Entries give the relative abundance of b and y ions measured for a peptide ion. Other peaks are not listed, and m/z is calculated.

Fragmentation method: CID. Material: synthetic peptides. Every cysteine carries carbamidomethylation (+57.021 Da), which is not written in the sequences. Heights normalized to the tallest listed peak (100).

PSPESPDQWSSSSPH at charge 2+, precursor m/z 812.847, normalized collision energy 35
253.130	1	y2
340.162	2	y3
411.187	3	b4
427.194	1	y4
458.201	1	y8²⁺
498.219	6	b5
514.226	4	y5
595.272	2	b6
601.258	10	y6
607.757	6	y11²⁺
672.279	2	y12²⁺
710.299	5	b7
720.805	100	y13²⁺
764.321	12	y14²⁺
787.337	8	y7
838.358	2	b8
915.396	5	y8
1024.437	4	b9
1030.422	2	y9
1111.469	3	b10
1127.475	22	y10
1198.501	1	b11
1214.507	13	y11
1343.550	1	y12
1372.565	2	b13
1440.603	3	y13

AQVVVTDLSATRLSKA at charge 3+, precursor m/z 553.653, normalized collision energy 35
200.103	8	b2
299.171	17	b3
373.730	4	y7²⁺
398.240	13	b4
417.246	3	y8²⁺
473.788	4	y9²⁺
497.308	9	b5
531.301	12	y10²⁺
574.367	4	y5
581.825	14	y11²⁺
598.356	4	b6
631.359	82	y12²⁺
680.893	100	y13²⁺
713.383	1	b7
721.404	3	b14²⁺
730.428	50	y14²⁺
746.452	5	y7
785.452	7	b15²⁺
913.499	1	b9

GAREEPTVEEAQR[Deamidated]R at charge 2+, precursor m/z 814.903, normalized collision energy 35
285.167	11	b3
414.210	18	b4
531.300	22	y4
543.252	100	b5
543.781	29	y9²⁺
549.757	2	b10²⁺
585.275	4	b11²⁺
649.305	2	b12²⁺
660.342	20	y5
727.847	2	b13²⁺
741.353	7	b7
750.874	13	y12²⁺
786.392	3	y13²⁺
789.385	17	y6
840.421	9	b8
888.453	2	y7
969.464	35	b9
1086.554	56	y9
1098.506	44	b10
1169.543	11	b11
1215.596	9	y10
1297.602	10	b12
1344.639	4	y11
1454.687	5	b13

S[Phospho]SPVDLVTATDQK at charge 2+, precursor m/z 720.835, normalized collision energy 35
275.171	3	y2
332.169	86	y6²⁺
390.198	8	y3
451.159	3	b4
491.246	15	y4
562.283	14	y5
566.186	2	b5
593.819	29	y11²⁺
637.335	1	y12²⁺
663.331	100	y6
679.270	5	b6
762.399	16	y7
778.338	3	b7
875.483	7	y8
950.423	1	b9
990.510	7	y9
1051.471	2	b10
1089.579	4	y10
1166.498	2	b11
1186.631	1	y11
1294.556	2	b12

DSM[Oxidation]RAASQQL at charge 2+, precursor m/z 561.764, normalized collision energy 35
260.160	17	y2
350.102	2	b3
368.158	1	b7²⁺
387.217	1	y7²⁺
388.219	7	y3
432.187	10	b8²⁺
460.735	2	y8²⁺
475.251	38	y4
496.217	100	b9²⁺
504.251	8	y9²⁺
506.203	6	b4
546.288	11	y5
577.240	10	b5
617.325	5	y6
648.277	62	b6
735.309	21	b7
773.426	3	y7
863.368	38	b8
920.462	1	y8
991.426	3	b9

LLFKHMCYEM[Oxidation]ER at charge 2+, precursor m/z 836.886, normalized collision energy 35
304.162	1	y2
374.244	9	b3
451.197	5	y3
452.170	2	y6²⁺
502.339	7	b4
517.691	1	y7²⁺
580.240	6	y4
586.220	21	y8²⁺
611.791	2	b9²⁺
639.398	2	b5
650.268	18	y9²⁺
685.309	2	b10²⁺
723.802	50	y10²⁺
743.303	8	y5
770.438	24	b6
780.344	8	y11²⁺
903.333	25	y6
930.469	6	b7
1034.374	47	y7
1093.532	4	b8
1171.433	100	y8
1222.575	6	b9
1299.528	5	y9
1446.596	1	y10
1498.653	5	b11